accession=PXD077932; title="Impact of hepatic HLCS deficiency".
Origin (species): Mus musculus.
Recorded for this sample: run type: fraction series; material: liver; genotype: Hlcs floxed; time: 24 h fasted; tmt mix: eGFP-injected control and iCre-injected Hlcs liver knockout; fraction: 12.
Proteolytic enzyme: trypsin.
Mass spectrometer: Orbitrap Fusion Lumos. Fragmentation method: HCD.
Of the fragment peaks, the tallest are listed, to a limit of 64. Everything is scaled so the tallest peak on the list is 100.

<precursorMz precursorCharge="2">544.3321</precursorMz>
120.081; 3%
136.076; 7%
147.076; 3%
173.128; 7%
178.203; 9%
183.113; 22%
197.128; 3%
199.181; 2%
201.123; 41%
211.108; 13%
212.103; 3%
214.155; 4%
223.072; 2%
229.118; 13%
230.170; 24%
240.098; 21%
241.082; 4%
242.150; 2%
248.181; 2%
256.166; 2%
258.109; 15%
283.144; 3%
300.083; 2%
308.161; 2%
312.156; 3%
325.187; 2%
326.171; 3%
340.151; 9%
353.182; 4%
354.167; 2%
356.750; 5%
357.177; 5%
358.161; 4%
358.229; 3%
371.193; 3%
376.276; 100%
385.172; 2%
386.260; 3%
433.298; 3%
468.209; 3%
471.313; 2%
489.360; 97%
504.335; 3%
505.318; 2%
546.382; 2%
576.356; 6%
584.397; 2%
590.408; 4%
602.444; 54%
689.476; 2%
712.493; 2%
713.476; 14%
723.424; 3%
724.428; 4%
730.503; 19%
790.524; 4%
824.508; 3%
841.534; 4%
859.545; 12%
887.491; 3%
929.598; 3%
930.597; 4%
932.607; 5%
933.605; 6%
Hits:
* EVEQLIK[TMT6plex] [99%]
Modified residues: a TMT 6/10/11-plex tag on K7 | Chemical formula: C46[13C]4H87N10[15N]O15 | Error: +0.8 ppm | Explained intensity: 74% | Species: Mus musculus | Residues the ladder does not order: E1-V2
Ions assigned:
376.276	y1
489.360	y2
602.444	y3
201.123	a2
230.170	tag ion
240.098	EQ-H2O internal
730.503	y4
258.109	EQ internal
713.476	y4-NH3
211.108	b2-H2O
229.118	b2
859.545	y5
340.151	b3-H2O
357.177	VEQ internal
353.182	EQL-H2O internal
841.534	y5-H2O
358.161	b3
214.155	QL-CO internal
371.193	EQL internal
468.209	b4-H2O
242.150	QL internal
712.493	y4-H2O